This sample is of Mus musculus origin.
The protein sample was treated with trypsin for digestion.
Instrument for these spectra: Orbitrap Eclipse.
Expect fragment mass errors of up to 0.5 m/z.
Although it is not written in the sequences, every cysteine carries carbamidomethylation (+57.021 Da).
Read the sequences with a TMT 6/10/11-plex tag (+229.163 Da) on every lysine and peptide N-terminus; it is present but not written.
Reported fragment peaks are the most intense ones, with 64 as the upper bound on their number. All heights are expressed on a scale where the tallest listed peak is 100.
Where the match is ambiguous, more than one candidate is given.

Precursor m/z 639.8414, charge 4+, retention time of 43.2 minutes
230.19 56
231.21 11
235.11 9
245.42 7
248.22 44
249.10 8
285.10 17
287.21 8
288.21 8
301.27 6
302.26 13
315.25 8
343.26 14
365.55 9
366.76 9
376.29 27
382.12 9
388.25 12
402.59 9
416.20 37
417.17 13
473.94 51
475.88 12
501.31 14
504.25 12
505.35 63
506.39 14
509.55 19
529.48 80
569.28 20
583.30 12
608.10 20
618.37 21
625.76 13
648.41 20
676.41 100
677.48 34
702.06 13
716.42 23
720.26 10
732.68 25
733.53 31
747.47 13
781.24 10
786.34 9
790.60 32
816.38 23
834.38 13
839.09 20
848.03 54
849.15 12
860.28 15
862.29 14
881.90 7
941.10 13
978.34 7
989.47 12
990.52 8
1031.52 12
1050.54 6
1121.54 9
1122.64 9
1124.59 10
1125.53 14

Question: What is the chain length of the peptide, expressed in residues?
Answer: Residue count: 16.

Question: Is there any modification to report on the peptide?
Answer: Negative.

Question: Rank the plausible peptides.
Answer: GELFWDDGESKDTIEK (confident)

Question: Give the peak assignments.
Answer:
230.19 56 unknown
231.21 11 unknown
235.11 9 unknown
245.42 7 unknown
248.22 44 unknown
249.10 8 unknown
285.10 17 unknown
287.21 8 b1
288.21 8 unknown
301.27 6 unknown
302.26 13 unknown
315.25 8 unknown
343.26 14 unknown
365.55 9 unknown
366.76 9 unknown
376.29 27 y1
382.12 9 unknown
388.25 12 a2
402.59 9 unknown
416.20 37 b2
417.17 13 b2 M+1
473.94 51 unknown
475.88 12 unknown
501.31 14 a3
504.25 12 unknown
505.35 63 y2
506.39 14 y2 M+1
509.55 19 unknown
529.48 80 b3
569.28 20 unknown
583.30 12 unknown
608.10 20 unknown
618.37 21 y3
625.76 13 unknown
648.41 20 a4
676.41 100 b4
677.48 34 b4 M+1
702.06 13 unknown
716.42 23 unknown
720.26 10 unknown
732.68 25 unknown
733.53 31 unknown
747.47 13 unknown
781.24 10 unknown
786.34 9 unknown
790.60 32 y10++
816.38 23 unknown
834.38 13 y5
839.09 20 y11-H2O++
848.03 54 y11++
849.15 12 unknown
860.28 15 unknown
862.29 14 unknown
881.90 7 unknown
941.10 13 y12++
978.34 7 unknown
989.47 12 unknown
990.52 8 unknown
1031.52 12 unknown
1050.54 6 unknown
1121.54 9 unknown
1122.64 9 unknown
1124.59 10 unknown
1125.53 14 unknown